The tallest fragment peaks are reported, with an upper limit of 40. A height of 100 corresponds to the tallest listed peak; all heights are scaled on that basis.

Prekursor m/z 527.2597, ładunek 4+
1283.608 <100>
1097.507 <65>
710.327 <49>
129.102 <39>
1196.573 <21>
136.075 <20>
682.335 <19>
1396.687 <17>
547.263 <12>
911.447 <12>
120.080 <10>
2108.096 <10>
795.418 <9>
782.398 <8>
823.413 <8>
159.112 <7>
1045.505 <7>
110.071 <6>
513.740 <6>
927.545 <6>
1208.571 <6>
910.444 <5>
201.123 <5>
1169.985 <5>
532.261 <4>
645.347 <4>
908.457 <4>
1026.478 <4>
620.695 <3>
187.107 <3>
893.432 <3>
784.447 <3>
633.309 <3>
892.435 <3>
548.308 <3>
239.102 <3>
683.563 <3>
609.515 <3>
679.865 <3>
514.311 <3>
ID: SMRATYLSVADEHLRHYG
Chance of being right: 99%
Elemental formula: C91H140N28O28S | Explained intensity: 79% | Bonds covered: 11 of 17 | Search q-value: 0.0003 | Protein: Protein tweety homolog (TTYH2, A7YWH0) | Position in protein: 511-528 | Precursor neutral mass: 2105.010 Da | Residues whose order the peaks leave open: S1-T5, R15-H16, Y17-G18
Interpreted peaks: 239.10 (y2 +YG); 532.26 (y4 +RH); 645.35 (y5 +L); 782.40 (y6 +H); 911.45 (y7 +E); 1026.48 (y8 +D); 513.74 (y8^2+); 1097.51 (y9 +A); 1196.57 (y10 +V); 1283.61 (y11 +S); 1396.69 (y12 +L); 547.26 (b5); 710.33 (b6 +Y); 823.41 (b7 +L); 910.44 (b8 +S); 633.31 (y11-H2O^2+); 892.44 (b8-H2O); 682.34 (a6); 795.42 (a7); 159.11 (SV-CO internal); 187.11 (SV internal); 201.12 (LS internal); 110.07 (imm. H); 136.08 (imm. Y); 893.43 (b8-H2O iso1)

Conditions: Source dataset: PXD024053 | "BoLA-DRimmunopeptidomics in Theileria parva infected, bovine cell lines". Origin (species): Bos taurus. Take into account that no protease digestion was applied to these peptides.